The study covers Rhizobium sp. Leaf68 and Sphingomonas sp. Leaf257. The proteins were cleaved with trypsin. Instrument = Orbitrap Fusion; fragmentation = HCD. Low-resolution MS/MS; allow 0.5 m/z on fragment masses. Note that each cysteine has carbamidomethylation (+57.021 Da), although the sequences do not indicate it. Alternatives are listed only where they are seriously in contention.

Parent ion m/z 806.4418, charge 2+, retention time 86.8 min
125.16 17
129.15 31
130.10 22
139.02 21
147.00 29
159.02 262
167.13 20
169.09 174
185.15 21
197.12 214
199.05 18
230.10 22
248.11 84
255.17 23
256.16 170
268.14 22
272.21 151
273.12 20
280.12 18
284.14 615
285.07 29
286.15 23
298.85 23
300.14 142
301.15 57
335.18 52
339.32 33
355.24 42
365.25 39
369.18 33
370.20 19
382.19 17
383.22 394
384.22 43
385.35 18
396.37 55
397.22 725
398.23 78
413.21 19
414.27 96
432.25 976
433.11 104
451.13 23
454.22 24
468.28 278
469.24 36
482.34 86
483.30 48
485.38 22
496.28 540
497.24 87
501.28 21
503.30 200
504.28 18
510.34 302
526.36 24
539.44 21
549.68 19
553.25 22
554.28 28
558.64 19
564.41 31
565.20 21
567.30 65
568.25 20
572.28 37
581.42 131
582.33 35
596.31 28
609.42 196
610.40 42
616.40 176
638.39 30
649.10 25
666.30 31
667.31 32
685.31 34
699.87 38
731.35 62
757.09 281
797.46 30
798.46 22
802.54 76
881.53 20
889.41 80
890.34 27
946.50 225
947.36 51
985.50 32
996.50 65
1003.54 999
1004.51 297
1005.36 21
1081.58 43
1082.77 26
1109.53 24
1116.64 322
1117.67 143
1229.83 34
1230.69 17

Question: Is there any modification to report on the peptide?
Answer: No, nothing to report.

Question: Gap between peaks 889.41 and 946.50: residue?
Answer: Observed difference: 57.09. Matching residue: glycine (G). Residue mass: 57.02.

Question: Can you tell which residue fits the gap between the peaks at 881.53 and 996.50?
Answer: Delta = 114.97; match: aspartate (D) (residue mass 115.03).

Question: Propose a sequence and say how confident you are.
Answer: VPWLIGGSADLAPSTK
Confidence: confident

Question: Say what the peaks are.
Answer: y1-H2O at 129.15, y1 at 147.00, W immonium at 159.02, a2 at 169.09, b2 at 197.12, y2-H2O at 230.10, y2 at 248.11, y3 at 335.18, a3 at 355.24, b3-H2O at 365.25, b3 at 383.22, b3 iso1 at 384.22, y4-H2O at 414.27, y4 at 432.25, y4 iso1 at 433.11, a4 at 468.28, y5-H2O at 485.38, b4 at 496.28, b4 iso1 at 497.24, y5 at 503.30, y5 iso1 at 504.28, a5 at 581.42, b5 at 609.42, b5 iso1 at 610.40, y6 at 616.40, a6 at 638.39, y7 at 731.35, y15++ at 757.09, prec-H2O++ at 797.46, y8 at 802.54, b9 at 881.53, y9 at 889.41, y9 iso1 at 890.34, y10 at 946.50, y10 iso1 at 947.36, y11-H2O at 985.50, b10 at 996.50, y11 at 1003.54, y11 iso1 at 1004.51, a11 at 1081.58, b11 at 1109.53, y12 at 1116.64, y12 iso1 at 1117.67, y13 at 1229.83, y13 iso1 at 1230.69

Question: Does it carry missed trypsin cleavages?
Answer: None present.